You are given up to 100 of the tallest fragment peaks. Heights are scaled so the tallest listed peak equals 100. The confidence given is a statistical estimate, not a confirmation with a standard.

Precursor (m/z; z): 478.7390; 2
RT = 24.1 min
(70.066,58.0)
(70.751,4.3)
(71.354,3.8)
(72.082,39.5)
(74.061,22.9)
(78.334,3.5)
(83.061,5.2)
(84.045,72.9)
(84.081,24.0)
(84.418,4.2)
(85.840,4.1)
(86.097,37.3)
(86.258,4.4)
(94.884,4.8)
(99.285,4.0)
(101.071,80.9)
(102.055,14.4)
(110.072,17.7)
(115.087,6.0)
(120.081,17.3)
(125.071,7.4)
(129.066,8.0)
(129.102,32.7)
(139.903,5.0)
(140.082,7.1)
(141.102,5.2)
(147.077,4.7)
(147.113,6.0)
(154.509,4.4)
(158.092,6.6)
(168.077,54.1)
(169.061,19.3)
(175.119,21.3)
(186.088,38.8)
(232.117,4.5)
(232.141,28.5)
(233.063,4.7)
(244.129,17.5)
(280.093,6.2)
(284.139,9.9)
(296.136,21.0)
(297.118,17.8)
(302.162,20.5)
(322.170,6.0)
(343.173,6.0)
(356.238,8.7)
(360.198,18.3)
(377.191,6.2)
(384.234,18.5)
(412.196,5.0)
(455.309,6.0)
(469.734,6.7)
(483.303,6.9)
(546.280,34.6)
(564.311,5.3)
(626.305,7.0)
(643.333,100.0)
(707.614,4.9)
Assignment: QGQPWQGR (confidence 99%)
Modified residues: none; Chemical formula: C41H61N15O12; Matched intensity: 60%; Bond coverage: 6 of 7; Specificity: one end was not made by the enzyme
Assigned peaks:
175.119  y1
232.141  y2
360.198  y3
546.280  y4
643.333  y5
322.170  y5^2+
186.088  b2
343.173  y3-17
626.305  y5-17
168.077  b2-18
169.061  b2-17
296.136  b3-18
297.118  b3-17
101.071  a1
158.092  a2
469.734  parent-18^2+
284.139  int. PW
412.196  int. QPW
70.066  imm(P)
84.045  imm(Q-17)

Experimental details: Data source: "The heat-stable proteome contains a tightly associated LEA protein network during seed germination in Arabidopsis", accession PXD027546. Biological source: Arabidopsis thaliana. Experimental condition: strain: Col-0; genotype: wild type; extract: heat-stable protein fraction. Digestion of the proteins employed trypsin. Instrument and fragmentation method: Q Exactive HF, HCD.